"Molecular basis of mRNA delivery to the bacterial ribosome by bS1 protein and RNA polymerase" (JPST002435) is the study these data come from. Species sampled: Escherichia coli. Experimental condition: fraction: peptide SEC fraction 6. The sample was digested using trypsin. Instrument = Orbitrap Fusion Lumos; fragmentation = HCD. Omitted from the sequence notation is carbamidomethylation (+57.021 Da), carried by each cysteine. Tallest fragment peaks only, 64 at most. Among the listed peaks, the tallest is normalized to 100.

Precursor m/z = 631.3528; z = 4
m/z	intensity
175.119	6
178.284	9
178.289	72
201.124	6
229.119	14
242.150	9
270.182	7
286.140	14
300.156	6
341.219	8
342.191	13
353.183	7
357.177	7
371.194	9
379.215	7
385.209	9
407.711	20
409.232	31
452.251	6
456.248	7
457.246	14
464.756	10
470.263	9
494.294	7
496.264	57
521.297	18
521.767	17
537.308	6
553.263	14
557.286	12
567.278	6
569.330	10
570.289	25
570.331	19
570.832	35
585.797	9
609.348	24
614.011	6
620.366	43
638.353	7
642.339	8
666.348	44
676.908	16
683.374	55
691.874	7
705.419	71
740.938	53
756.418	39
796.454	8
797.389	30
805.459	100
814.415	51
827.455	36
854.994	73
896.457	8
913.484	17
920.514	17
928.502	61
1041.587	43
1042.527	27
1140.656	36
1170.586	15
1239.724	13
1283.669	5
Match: VGEVANLMVEAGLVVLTAFISPHR [99%]
PTMs: none
Precursor mass error: +3.7 ppm
Intensity explained: 84%
Bonds covered: 20 of 23
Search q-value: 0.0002
Protein: Adenylyl-sulfate kinase (cysC, P0A6J2)
Position in protein: 89-112
Neutral mass: 2521.382 Da
Peaks accounted for: 175.119 [y1]; 201.124 [internal IS]; 229.119 [internal EV]; 242.150 [internal AGL]; 270.182 [internal GLV]; 286.140 [b3]; 300.156 [internal EVA]; 341.219 [internal AGLV]; 357.177 [internal GEVA]; 371.194 [internal EAGL]; 385.209 [b4]; 409.232 [y3]; 456.248 [b5]; 464.756 [y8++]; 494.294 [y14+++]; 496.264 [y4]; 521.297 [y9++]; 537.308 [y15+++]; 553.263 [b6-NH3]; 570.289 [b6]; 570.331 [y16+++]; 570.832 [y10++]; 609.348 [y5]; 614.011 [y17+++]; 620.366 [y11++]; 666.348 [b7-NH3]; 676.908 [y12++]; 683.374 [b7]; 705.419 [y13++]; 740.938 [y14++]; 756.418 [y6]; 796.454 [y15-H2O++]; 797.389 [b8-NH3]; 805.459 [y15++]; 814.415 [b8]; 827.455 [y7]; 854.994 [y16++]; 896.457 [b9-NH3]; 913.484 [b9]; 920.514 [y17++]; 928.502 [y8]; 1041.587 [y9]; 1042.527 [b10]; 1140.656 [y10]; 1170.586 [b12]; 1239.724 [y11]; 1283.669 [b13]